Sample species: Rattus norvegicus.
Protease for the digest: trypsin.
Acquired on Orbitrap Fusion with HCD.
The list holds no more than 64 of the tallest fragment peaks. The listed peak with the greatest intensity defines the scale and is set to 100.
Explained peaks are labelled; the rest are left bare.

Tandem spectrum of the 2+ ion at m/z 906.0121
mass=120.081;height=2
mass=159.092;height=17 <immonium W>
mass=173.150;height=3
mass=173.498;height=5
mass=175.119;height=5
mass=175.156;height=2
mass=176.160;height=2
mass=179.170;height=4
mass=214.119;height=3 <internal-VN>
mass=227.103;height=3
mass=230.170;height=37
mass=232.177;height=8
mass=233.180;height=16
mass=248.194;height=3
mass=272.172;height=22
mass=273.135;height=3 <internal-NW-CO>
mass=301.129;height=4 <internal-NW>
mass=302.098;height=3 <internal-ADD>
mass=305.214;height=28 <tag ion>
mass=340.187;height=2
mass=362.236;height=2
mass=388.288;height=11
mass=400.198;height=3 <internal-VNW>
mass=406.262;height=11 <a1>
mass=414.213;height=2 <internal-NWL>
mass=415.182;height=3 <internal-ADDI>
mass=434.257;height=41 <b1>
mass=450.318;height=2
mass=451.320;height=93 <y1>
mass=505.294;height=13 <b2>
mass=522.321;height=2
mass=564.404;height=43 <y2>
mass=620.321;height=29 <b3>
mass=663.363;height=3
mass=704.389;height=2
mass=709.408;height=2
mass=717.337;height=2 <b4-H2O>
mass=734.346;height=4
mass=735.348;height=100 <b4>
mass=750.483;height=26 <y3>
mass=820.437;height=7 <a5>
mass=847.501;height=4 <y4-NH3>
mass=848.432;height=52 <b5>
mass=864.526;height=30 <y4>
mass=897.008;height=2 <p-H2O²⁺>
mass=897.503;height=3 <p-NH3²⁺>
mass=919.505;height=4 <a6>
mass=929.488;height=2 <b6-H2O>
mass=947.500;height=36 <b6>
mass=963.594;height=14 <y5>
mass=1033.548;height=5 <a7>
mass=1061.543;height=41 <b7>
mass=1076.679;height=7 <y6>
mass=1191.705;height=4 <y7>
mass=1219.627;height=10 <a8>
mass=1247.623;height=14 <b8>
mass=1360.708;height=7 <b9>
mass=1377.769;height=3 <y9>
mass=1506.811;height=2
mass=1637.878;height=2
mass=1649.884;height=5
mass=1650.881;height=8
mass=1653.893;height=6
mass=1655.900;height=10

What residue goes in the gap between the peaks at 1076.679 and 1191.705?
The difference is 115.026, which corresponds to aspartate (D), residue mass 115.027.

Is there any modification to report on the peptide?
Yes. The peptide carries the following: a TMTpro tag on the N-terminus and a TMTpro tag on K10.

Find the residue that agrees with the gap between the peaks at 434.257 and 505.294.
The difference is 71.037, which corresponds to alanine (A), residue mass 71.037.

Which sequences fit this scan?
(tmtpro)-EADDIVNWLK(tmtpro)
Estimated probability: 99%

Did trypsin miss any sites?
Zero.

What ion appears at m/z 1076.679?
The peak at m/z 1076.679 is y6: the last 6 residues (IVNWLK), charge 1+.

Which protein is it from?
Protein disulfide-isomerase (P4hb, P04785), residues 123 to 132.

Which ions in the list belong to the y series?
y1, y2, y3, y4, y5, y6, y7 and y9.